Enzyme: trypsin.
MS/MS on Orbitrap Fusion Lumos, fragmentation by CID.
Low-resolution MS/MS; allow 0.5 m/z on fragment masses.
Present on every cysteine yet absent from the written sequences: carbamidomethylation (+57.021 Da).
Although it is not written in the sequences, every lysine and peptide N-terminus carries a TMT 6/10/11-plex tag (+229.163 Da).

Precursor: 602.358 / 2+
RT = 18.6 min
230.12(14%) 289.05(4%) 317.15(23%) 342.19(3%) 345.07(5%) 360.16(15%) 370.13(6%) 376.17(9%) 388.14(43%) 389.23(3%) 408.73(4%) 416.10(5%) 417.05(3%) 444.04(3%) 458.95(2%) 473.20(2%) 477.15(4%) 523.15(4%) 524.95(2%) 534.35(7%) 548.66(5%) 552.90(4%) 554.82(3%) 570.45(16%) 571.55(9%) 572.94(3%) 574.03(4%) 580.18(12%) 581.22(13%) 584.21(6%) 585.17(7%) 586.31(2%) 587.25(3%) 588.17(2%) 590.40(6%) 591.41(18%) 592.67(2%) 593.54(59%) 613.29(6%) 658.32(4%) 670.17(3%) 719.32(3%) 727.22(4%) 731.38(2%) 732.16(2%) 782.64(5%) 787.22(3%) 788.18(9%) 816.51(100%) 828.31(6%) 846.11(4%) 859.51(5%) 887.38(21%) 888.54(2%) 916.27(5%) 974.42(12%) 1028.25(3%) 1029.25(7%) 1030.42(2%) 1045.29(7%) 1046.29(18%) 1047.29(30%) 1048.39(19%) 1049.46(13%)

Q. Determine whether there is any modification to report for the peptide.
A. None.

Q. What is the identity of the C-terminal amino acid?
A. Lysine, written K.

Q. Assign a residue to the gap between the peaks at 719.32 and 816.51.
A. Difference 97.19, in line with proline (P) (residue mass 97.05).

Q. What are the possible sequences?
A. SAPQGGTK
Confidence in the match: firm

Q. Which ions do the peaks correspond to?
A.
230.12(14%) [unknown] 289.05(4%) [a(1)] 317.15(23%) [b(1)] 342.19(3%) [unknown] 345.07(5%) [unknown] 360.16(15%) [a(2) or y(5)++] 370.13(6%) [b(2)-H2O] 376.17(9%) [y(1)] 388.14(43%) [b(2)] 389.23(3%) [b(2) 13C] 408.73(4%) [unknown] 416.10(5%) [unknown] 417.05(3%) [unknown] 444.04(3%) [unknown] 458.95(2%) [unknown] 473.20(2%) [unknown] 477.15(4%) [y(2)] 523.15(4%) [unknown] 524.95(2%) [unknown] 534.35(7%) [y(3)] 548.66(5%) [unknown] 552.90(4%) [unknown] 554.82(3%) [unknown] 570.45(16%) [unknown] 571.55(9%) [unknown] 572.94(3%) [unknown] 574.03(4%) [unknown] 580.18(12%) [unknown] 581.22(13%) [unknown] 584.21(6%) [unknown] 585.17(7%) [unknown] 586.31(2%) [unknown] 587.25(3%) [unknown] 588.17(2%) [unknown] 590.40(6%) [unknown] 591.41(18%) [y(4)] 592.67(2%) [unknown] 593.54(59%) [p-H2O++] 613.29(6%) [b(4)] 658.32(4%) [unknown] 670.17(3%) [b(5)] 719.32(3%) [y(5)] 727.22(4%) [b(6)] 731.38(2%) [unknown] 732.16(2%) [unknown] 782.64(5%) [unknown] 787.22(3%) [unknown] 788.18(9%) [unknown] 816.51(100%) [y(6)] 828.31(6%) [b(7)] 846.11(4%) [unknown] 859.51(5%) [unknown] 887.38(21%) [y(7)] 888.54(2%) [y(7) 13C] 916.27(5%) [unknown] 974.42(12%) [unknown] 1028.25(3%) [unknown] 1029.25(7%) [unknown] 1030.42(2%) [unknown] 1045.29(7%) [unknown] 1046.29(18%) [unknown] 1047.29(30%) [unknown] 1048.39(19%) [unknown] 1049.46(13%) [unknown]

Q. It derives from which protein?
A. Solute carrier family 22 member 18 (Slc67a1, Q78KK3), residues 197 to 204; it is shared, with other genes numbering 1.